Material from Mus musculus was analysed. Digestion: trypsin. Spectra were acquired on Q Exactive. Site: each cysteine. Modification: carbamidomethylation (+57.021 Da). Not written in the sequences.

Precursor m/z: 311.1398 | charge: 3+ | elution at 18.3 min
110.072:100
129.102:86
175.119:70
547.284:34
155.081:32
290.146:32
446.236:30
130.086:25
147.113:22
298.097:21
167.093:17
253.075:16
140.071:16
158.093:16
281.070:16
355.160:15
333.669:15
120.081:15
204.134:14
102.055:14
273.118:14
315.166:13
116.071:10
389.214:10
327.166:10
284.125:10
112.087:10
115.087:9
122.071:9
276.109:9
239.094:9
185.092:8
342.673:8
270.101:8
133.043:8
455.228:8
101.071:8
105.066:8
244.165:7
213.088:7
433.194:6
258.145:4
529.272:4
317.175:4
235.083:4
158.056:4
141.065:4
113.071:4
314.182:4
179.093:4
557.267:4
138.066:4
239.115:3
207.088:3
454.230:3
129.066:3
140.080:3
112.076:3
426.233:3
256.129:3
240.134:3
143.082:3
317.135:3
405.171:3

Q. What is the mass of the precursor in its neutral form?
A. Applying (m/z − 1.00728) × 3 yields 930.398 Da.

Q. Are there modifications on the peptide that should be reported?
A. No, there is none to report.

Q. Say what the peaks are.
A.
110.072	Imm-H
175.119	y1
547.284	y5
290.146	y2
446.236	y4
158.093	y1-NH3
333.669	y6-H2O 2+
273.118	y2-NH3
389.214	y3
112.087	Imm-R-NH3
342.673	y6 2+
133.043	Imm-C(cam)
258.145	int TGV
529.272	y5-H2O
240.134	int TGV-H2O

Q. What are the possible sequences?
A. SCHTGVDR
Match confidence: very strong, 99%
Other contenders: none in contention

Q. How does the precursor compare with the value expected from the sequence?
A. Since the calculated m/z is 311.1399, the error works out to -0.2 ppm.

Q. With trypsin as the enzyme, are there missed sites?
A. None were missed.

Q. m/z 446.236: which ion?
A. m/z 446.236 = y4; the last 4 residues (GVDR), charge 1+.

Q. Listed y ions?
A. y1, y2, y3, y4, y5 and y6.